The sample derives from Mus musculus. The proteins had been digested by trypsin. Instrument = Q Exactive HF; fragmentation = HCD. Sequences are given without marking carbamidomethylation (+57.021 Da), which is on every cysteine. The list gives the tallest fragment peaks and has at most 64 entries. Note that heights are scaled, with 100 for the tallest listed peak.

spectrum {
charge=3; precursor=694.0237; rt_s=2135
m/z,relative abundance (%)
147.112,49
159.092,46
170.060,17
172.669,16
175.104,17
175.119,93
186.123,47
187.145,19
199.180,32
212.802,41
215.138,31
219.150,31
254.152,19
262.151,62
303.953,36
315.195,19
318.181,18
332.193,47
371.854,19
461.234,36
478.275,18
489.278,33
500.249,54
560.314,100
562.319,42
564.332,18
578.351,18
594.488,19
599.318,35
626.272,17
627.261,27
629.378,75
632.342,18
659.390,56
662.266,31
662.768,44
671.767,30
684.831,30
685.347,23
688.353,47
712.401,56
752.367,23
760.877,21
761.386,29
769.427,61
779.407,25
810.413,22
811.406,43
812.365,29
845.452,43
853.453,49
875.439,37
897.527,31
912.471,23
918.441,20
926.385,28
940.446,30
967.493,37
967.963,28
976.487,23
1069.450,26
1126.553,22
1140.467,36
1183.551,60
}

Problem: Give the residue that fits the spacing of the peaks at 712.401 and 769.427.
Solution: The observed gap, 57.026, agrees with the residue mass of glycine (G), 57.021.

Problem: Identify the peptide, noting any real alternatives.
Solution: RVEDVLGKGWENHVEGQK
Estimated probability: 0.99

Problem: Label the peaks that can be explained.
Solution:
| m/z | ion |
|---|---|
| 147.112 | y1+ |
| 159.092 | imm W |
| 332.193 | y3+ |
| 461.234 | y4+ |
| 500.249 | b4+ |
| 560.314 | y5+ |
| 599.318 | b5+ |
| 684.831 | y12++ |
| 688.353 | precursor-NH3+++ |
| 712.401 | b6+ |
| 752.367 | b13-NH3++ |
| 760.877 | b13++ |
| 769.427 | b7+ |
| 810.413 | b14++ |
| 811.406 | y7+ |
| 897.527 | b8+ |
| 940.446 | y8+ |
| 967.493 | b17++ |
| 1183.551 | y10+ |

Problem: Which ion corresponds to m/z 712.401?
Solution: Ion b6+ is the peak at m/z 712.401: the first 6 residues (RVEDVL), charge 1+.